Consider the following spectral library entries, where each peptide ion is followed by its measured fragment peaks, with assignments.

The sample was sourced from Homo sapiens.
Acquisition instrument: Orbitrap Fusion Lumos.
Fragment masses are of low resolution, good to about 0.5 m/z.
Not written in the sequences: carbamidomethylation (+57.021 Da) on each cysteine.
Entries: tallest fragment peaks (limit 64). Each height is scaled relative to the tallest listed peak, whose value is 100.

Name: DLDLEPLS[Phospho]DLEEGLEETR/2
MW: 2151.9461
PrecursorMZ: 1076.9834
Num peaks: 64
138.14 11
175.19 14 y1
183.14 24
199.14 10
200.29 9
201.13 44 a2
204.13 10
211.25 11
212.29 9
213.21 10
226.17 15
229.12 49 b2
243.08 9
274.04 10
276.19 21 y2
282.15 10
284.20 9
313.21 11
324.16 11
326.24 12 b3-H2O
340.35 12
344.13 100 b3
358.23 21
367.29 11
369.26 11
374.25 10
385.32 13
387.25 10 y3-H2O
395.30 18
405.32 16 y3
411.19 9
428.19 9
429.21 17 a4
437.43 15
455.28 10
457.18 20 b4
473.20 18
485.15 12
486.38 11
506.25 9
508.32 9
534.32 27 y4
558.30 11 a5
573.40 9
586.40 11 b5
591.57 21
637.35 13
651.68 9
673.34 9
697.50 18
704.43 49 y6
735.40 63 y13-H3PO4^2+
748.43 9
766.28 9
784.41 23 y13^2+
833.45 47 y7
893.64 11
944.32 9
962.46 34 y8
1181.85 20
1182.77 16
1259.66 27 y11-H3PO4
1469.86 50 y13-H3PO4
1567.76 9 y13
Confidence in the match: secure

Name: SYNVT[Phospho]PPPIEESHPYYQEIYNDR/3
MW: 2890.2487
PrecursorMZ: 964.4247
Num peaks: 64
129.09 13
130.15 12
136.04 16 Imm-Y
138.10 13
168.01 13
175.04 20 y1
185.15 11
186.05 13
204.09 13
213.22 11
223.10 16 a2
226.17 12
242.99 15
251.16 18 b2
278.17 27
297.11 22
298.20 11
338.32 12
365.08 23 b3
431.17 11
433.26 11
436.35 15
444.98 18
464.20 14 b4
484.24 12
485.30 13
502.35 14
530.40 14
547.32 13 b5-H3PO4
567.11 15 y4
618.38 15
680.53 22 y5
681.20 15
710.46 10
749.76 20 y11^2+ or y18^3+
779.08 10
792.75 11 y12^2+
805.58 10
831.39 12
847.10 22
866.42 20
867.55 11
874.75 17
887.43 19 b15-H2O^2+
903.31 13
906.72 11
915.47 18
917.83 11
931.83 30 precursor-H3PO4^3+
932.58 16
937.63 12 y7
946.54 12
1015.72 12
1017.45 10
1027.01 36 y16^2+
1031.00 12
1055.32 12
1075.62 96 y17^2+
1100.60 13 y8
1115.61 13
1124.11 100 y18^2+
1125.06 10
1165.59 41 y19-H3PO4^2+
1360.83 27 y10
Confidence in the match: secure

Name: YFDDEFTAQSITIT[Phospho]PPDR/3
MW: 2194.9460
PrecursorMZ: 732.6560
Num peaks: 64
120.10 29 Imm-F
136.12 34 Imm-Y
147.00 11
151.98 7
173.21 17
186.98 11
197.07 9
215.18 8
227.01 8
244.28 14
283.27 31 a2
284.40 8
311.28 9 b2
360.13 8
391.43 9 y7-H3PO4^2+
426.12 9 b3
431.15 8
448.35 10
450.73 9
484.31 100 y4
486.51 7
503.31 9
523.18 7 b4-H2O
529.36 10
531.18 9
541.33 11 b4
546.46 11
567.41 31 y5-H3PO4
602.78 11 b10^2+
613.49 8
628.80 11
636.51 7
649.52 7
653.65 8
659.48 9 b11^2+
665.40 12 y5
669.43 7
670.50 10
679.25 11
680.35 19 y6-H3PO4
684.26 10
706.56 7
712.25 8
713.36 8
717.31 8
735.38 10
770.98 8
771.62 7
778.41 19 y6
781.50 37 y7-H3PO4
826.54 8
827.59 10
866.32 19
876.52 13
879.44 53 y7
894.53 20 y8-H3PO4 or y16-H3PO4^2+
924.44 8
950.67 8
981.54 18 y9-H3PO4
989.44 8 b8
992.44 16 y8
1019.95 11
1117.62 8 b9
1186.54 9 b10-H2O
Confidence in the match: secure

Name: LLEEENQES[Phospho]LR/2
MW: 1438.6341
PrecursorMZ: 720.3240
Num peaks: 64
129.16 5
175.15 14 y1
181.10 26
199.18 100 a2
215.15 5
227.19 45 b2
241.11 6
243.16 13
244.18 11
259.15 11
288.29 14 y2
353.29 5
356.23 11 b3
357.22 10
372.26 6
381.30 6
455.22 8 y3
460.30 12
468.23 10
484.37 6
485.27 7 b4
486.27 22 y4-H3PO4
501.16 8
519.82 6
540.51 5
558.29 6 y9-H3PO4^2+
584.33 9 y4
597.37 6 b5-NH3
609.97 6
614.47 15 b5 or y5-H3PO4
618.91 54
662.58 6
667.83 29
671.37 11 precursor-H3PO4^2+
687.76 5
694.32 5 y5-H2O
695.35 6 y5-NH3
711.50 7
728.40 23 b6 or y6-H3PO4
769.46 14
777.51 6
826.43 16 y6
839.48 7 b7-NH3
856.48 12 b7
857.46 21 y7-H3PO4
867.42 12
937.46 6 y7-H2O
954.47 9
955.49 10 y7
968.51 10 b8-NH3
969.58 6 b8-NH3 M+1
986.58 32 y8-H3PO4
1038.63 7
1056.65 7
1066.54 10 y8-H2O
1084.54 15 y8
1097.58 15
1098.52 5
1115.62 52 y9-H3PO4
1136.72 7
1154.55 7
1195.56 15 y9-H2O
1213.59 15 y9
1228.73 5 y10-H3PO4
Confidence in the match: secure